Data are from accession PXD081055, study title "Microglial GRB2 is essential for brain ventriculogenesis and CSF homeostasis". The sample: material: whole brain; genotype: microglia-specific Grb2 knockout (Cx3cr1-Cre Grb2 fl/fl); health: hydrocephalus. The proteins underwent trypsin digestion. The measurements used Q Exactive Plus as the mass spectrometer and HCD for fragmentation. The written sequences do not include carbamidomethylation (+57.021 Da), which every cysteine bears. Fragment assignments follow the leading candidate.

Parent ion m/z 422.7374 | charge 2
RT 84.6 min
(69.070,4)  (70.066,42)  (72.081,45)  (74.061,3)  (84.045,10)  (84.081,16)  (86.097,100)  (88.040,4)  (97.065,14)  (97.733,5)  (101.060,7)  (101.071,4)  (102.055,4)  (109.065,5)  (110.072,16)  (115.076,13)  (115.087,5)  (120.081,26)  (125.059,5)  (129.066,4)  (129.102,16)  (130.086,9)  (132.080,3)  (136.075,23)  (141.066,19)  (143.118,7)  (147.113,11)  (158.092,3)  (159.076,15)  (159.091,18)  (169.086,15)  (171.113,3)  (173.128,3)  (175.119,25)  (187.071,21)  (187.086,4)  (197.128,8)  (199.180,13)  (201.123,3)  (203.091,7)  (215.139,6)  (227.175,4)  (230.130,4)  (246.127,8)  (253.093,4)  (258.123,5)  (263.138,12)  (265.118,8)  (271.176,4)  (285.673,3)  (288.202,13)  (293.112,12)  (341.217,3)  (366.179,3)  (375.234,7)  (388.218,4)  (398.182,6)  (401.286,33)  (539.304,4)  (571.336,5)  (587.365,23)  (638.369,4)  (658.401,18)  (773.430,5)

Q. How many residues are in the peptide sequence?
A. Residue count: 7.

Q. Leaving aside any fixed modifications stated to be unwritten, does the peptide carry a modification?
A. No, nothing to report.

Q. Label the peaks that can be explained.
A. 175.119: y1 +R, 288.202: y2 +L, 401.286: y3 +L, 587.365: y4 +W, 658.401: y5 +A, 773.430: y6 +D, 187.071: b2 +AD, 158.092: y1-NH3, 271.176: y2-NH3, 285.673: y4-NH3++, 159.076: a2, 86.097: imm. L/I, 88.040: imm. D, 159.091: imm. W

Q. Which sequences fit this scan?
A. ADAWLLR
Certainty: secure

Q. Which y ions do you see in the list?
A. y1, y2, y3, y4, y5 and y6.